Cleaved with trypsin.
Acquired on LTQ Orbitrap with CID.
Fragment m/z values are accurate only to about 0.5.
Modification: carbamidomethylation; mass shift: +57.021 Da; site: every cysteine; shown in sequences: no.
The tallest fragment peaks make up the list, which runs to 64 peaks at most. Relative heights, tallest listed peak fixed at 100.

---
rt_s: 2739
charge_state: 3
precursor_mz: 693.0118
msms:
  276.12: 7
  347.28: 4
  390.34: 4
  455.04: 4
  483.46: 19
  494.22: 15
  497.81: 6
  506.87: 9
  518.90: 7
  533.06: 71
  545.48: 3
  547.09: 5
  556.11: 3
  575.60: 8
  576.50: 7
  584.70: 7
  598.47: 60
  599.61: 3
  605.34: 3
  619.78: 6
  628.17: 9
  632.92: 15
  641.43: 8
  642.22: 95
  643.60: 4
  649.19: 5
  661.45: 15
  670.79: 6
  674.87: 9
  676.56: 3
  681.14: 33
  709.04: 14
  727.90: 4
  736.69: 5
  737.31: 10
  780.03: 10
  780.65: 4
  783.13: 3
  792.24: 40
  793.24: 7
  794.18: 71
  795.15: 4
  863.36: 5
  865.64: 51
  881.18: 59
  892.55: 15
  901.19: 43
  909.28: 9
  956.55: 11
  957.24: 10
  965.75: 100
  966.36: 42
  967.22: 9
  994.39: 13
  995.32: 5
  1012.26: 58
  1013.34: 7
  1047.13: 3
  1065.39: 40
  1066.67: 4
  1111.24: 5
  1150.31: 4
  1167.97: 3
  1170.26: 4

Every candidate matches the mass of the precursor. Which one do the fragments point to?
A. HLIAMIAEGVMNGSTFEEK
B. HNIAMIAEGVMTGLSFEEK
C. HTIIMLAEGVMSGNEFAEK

Answer: C

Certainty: 0.99
Assigned peaks:
mz,ion
965.75,b18++
642.22,b12++
533.06,b10++
794.18,y7
598.47,b11++
881.18,y8
1012.26,y9
865.64,b16++
901.19,b17++
966.36,b9
1065.39,b10
792.24,b15++
483.46,b9++
494.22,y4
892.55,b17-H2O++
709.04,b6
737.31,y6
780.03,b7
957.24,b18-NH3++ or b18-H2O++
506.87,y9++
909.28,b8
967.22,b9 M+1
575.60,y11-H2O++
584.70,y11++
1013.34,y9 M+1
276.12,y2
670.79,b13++
649.19,y12++
1111.24,y10
455.04,b8++
795.15,y7 M+1
727.90,b14++
556.11,y10++